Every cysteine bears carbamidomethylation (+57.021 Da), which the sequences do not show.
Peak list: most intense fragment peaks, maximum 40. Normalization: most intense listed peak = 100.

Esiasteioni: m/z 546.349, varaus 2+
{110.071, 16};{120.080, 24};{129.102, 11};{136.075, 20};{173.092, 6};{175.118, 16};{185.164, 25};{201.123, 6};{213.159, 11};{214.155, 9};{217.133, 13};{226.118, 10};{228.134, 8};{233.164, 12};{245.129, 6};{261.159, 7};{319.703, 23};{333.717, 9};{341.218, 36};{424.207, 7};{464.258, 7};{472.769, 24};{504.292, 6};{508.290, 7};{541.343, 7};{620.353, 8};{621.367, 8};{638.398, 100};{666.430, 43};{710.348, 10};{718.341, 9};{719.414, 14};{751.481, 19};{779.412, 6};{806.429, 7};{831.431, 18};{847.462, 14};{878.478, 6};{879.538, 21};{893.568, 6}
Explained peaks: 175.118 is y1 | 185.164 is a2 | 213.159 is b2 | 228.134 is int(VQ) | 319.703 is y6++ | 341.218 is b3 | 541.343 is y5 | 621.367 is y6-NH3 | 638.398 is y6 | 751.481 is y7 | 879.538 is y8
Call: LVQLPPVAVR
Confidence: very high
Other contenders: none close
Molecular formula: C51H90N14O12
Explained intensity: 45%
Cleavages seen: 5 of 9
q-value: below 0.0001
Source protein: Protein-L-isoaspartate O-methyltransferase domain-containing protein 2 (PCMTD2, Q9NV79)
Measured neutral mass: 1090.683 Da
Residues the ladder does not order: L1-V2, P6-V9

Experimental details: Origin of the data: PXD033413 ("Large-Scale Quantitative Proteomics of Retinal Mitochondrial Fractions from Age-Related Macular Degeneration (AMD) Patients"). organism=Homo sapiens. Sample details: material: retinal pigment epithelium, organelle-enriched fraction; clinical group: early AMD (Minnesota Grading System stage 2). The digest was prepared with trypsin. Tandem mass spectra were obtained on Orbitrap Fusion Lumos.